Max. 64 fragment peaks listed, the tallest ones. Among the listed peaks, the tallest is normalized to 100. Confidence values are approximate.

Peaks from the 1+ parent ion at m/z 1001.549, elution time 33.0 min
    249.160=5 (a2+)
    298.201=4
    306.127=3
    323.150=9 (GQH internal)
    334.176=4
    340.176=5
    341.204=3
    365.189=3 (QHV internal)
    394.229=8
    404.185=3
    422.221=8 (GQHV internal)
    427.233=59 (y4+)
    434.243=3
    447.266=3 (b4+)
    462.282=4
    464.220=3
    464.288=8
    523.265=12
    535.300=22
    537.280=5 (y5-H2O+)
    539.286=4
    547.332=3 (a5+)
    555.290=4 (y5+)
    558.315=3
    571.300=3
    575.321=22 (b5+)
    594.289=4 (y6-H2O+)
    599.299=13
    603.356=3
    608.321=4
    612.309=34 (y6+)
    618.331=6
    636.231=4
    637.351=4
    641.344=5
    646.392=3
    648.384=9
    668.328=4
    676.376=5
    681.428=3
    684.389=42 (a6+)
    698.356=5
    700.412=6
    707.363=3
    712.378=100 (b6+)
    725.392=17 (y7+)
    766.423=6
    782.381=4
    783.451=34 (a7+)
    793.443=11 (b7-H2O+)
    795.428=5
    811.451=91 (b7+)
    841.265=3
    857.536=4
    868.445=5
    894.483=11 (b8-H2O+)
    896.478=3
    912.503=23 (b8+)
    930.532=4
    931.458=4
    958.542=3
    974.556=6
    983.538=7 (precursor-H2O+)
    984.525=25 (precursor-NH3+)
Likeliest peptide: YLIGQHVTA
ID confidence: near certain, 99%
Modified residues: none
Theoretical neutral mass: 1000.5342 Da
Bond coverage: 7 of 8
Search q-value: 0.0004
Observed mass: 1000.542 Da
Residues whose order the peaks leave open: Y1-L2

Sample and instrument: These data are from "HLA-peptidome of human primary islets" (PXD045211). Derived from Homo sapiens. Conditions of this sample: material: pancreatic islets; clinical group: non-diabetic donor; treatment: none (untreated); extract: HLA class I-bound peptides (W6/32 immunoprecipitation). The peptides were analyzed without enzymatic digestion. Spectra from timsTOF SCP.